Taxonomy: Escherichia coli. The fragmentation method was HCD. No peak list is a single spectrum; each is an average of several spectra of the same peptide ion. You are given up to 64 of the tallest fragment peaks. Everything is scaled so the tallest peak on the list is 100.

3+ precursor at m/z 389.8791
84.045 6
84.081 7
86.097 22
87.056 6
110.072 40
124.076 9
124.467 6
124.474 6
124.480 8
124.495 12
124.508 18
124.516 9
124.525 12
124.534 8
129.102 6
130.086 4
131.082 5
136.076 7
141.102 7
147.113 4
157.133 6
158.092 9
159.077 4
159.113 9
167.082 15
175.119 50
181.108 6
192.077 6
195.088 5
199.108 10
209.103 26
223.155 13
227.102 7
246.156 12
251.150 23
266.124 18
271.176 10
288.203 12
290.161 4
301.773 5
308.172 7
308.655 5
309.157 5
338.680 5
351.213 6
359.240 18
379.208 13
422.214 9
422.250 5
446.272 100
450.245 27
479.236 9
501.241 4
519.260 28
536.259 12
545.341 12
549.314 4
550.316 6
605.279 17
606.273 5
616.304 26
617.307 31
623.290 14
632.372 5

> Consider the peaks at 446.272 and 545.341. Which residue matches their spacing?
Difference 99.069, in line with valine (V) (residue mass 99.068).

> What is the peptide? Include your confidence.
HLGNGGSVSAIR
How sure: 0.99
Alternative assignments: nothing close

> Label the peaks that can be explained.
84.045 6 none
84.081 7 none
86.097 22 immonium L/I
87.056 6 immonium N
110.072 40 immonium H
124.076 9 none
124.467 6 none
124.474 6 none
124.480 8 none
124.495 12 none
124.508 18 none
124.516 9 none
124.525 12 none
124.534 8 none
129.102 6 none
130.086 4 none
131.082 5 int SA-CO
136.076 7 none
141.102 7 none
147.113 4 none
157.133 6 none
158.092 9 y1-NH3
159.077 4 int SA
159.113 9 none
167.082 15 none
175.119 50 y1
181.108 6 none
192.077 6 none
195.088 5 none
199.108 10 none
209.103 26 none
223.155 13 a2
227.102 7 none
246.156 12 none
251.150 23 b2
266.124 18 none
271.176 10 y2-NH3
288.203 12 y2
290.161 4 b3-H2O
301.773 5 none
308.172 7 b3
308.655 5 none
309.157 5 none
338.680 5 none
351.213 6 none
359.240 18 y3
379.208 13 none
422.214 9 b4
422.250 5 none
446.272 100 y4
450.245 27 none
479.236 9 b5
501.241 4 none
519.260 28 none
536.259 12 b6
545.341 12 y5
549.314 4 none
550.316 6 none
605.279 17 b7-H2O
606.273 5 b7-H2O iso1
616.304 26 none
617.307 31 none
623.290 14 b7
632.372 5 y6

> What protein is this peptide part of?
Acetate kinase (ackA, P0A6A3), residues 210 to 221.

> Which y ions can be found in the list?
y1, y2, y3, y4, y5 and y6.

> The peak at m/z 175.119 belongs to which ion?
m/z: 175.119 | Ion: y1 | Description: the last residue (R), charge 1+